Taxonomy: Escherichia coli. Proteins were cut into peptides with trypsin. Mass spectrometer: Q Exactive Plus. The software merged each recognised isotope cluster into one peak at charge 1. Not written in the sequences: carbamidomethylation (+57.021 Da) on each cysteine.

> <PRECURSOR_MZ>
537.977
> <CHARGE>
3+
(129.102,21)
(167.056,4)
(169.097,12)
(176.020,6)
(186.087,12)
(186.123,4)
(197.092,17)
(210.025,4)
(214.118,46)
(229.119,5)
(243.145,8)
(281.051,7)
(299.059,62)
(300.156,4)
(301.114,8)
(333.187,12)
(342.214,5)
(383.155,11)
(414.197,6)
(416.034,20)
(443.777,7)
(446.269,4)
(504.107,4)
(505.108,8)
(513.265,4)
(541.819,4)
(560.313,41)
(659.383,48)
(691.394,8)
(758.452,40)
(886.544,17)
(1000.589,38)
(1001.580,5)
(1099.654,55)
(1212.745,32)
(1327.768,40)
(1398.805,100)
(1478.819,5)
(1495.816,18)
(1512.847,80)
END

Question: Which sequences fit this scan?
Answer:
- VNADIVNKVVNLASR - confident, 99%

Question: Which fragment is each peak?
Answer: int. NA = 186.087, a2 = 186.123, b2-NH3 = 197.092, b2 = 214.118, int. DI = 229.119, int. NK = 243.145, int. ADI = 300.156, int. NAD = 301.114, y3 = 333.187, int. VNK = 342.214, b4-NH3 = 383.155, int. NADI = 414.197, y8++ = 443.777, y4 = 446.269, b5 = 513.265, y10-NH3++ = 541.819, y5 = 560.313, y6 = 659.383, y13-NH3++ = 691.394, y7 = 758.452, y8 = 886.544, y9 = 1000.589, y10 = 1099.654, y11 = 1212.745, y12 = 1327.768, y13 = 1398.805, y14-NH3 = 1495.816, y14 = 1512.847

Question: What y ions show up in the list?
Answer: y3, y4, y5, y6, y7, y8, y9, y10, y11, y12, y13 and y14.